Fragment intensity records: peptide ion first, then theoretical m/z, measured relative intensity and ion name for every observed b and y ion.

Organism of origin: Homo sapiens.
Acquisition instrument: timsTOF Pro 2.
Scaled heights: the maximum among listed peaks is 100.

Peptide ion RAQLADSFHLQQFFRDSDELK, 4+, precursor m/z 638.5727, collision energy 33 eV
<1162.569, 5> (y19^2)
<1156.563, 31> (y9)
<1146.543, 68> (b19^2)
<1026.512, 55> (b9)
<889.453, 73> (b8)
<831.915, 46> (y13^2)
<763.386, 57> (y12^2)
<742.384, 50> (b7)
<706.844, 81> (y11^2)
<698.360, 48> (b12^2)
<655.352, 49> (b6)
<591.298, 46> (y5)
<570.301, 63> (b10^2)
<513.759, 60> (b9^2)
<356.204, 100> (b3)
<260.197, 67> (y2)

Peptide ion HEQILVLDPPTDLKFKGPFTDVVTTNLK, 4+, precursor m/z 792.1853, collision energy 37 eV
<1291.689, 34> (y12)
<1273.199, 50> (y23^2)
<1223.665, 35> (y22^2)
<1167.123, 25> (y21^2)
<1109.609, 27> (y20^2)
<1061.083, 54> (y19^2)
<1045.568, 27> (b9)
<1012.557, 58> (y18^2)
<990.547, 56> (y9)
<966.533, 20> (b17^2)
<962.033, 31> (y17^2)
<948.515, 63> (b8)
<904.519, 47> (y16^2)
<889.499, 33> (y8)
<847.977, 35> (y15^2)
<833.488, 28> (b7)
<783.930, 74> (y14^2)
<774.472, 27> (y7)
<720.404, 90> (b6)
<675.404, 80> (y6)
<622.338, 41> (b11^2)
<621.336, 47> (b5)
<617.838, 37> (y11^2)
<576.335, 50> (y5)
<523.287, 64> (b9^2)
<508.251, 58> (b4)
<474.761, 10> (b8^2)
<417.248, 100> (b7^2)
<395.167, 39> (b3)
<360.706, 57> (b6^2)
<311.171, 89> (b5^2)
<267.109, 77> (b2)

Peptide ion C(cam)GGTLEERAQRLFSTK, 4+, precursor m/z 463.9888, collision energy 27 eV
<950.542, 20> (y8)
<818.444, 57> (y14^2)
<751.446, 48> (y6)
<739.410, 100> (y12^2)
<682.868, 69> (y11^2)
<553.825, 53> (y9^2)
<482.261, 48> (y4)
<452.203, 31> (b8^2)
<440.256, 55> (y7^2)
<376.129, 59> (b4)
<248.160, 59> (y2)

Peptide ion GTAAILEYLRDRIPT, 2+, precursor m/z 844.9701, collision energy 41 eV
<1388.790, 36> (y11)
<1203.637, 22> (b11)
<1033.579, 48> (y8)
<757.432, 100> (y6)
<527.319, 50> (b6)
<486.303, 62> (y4)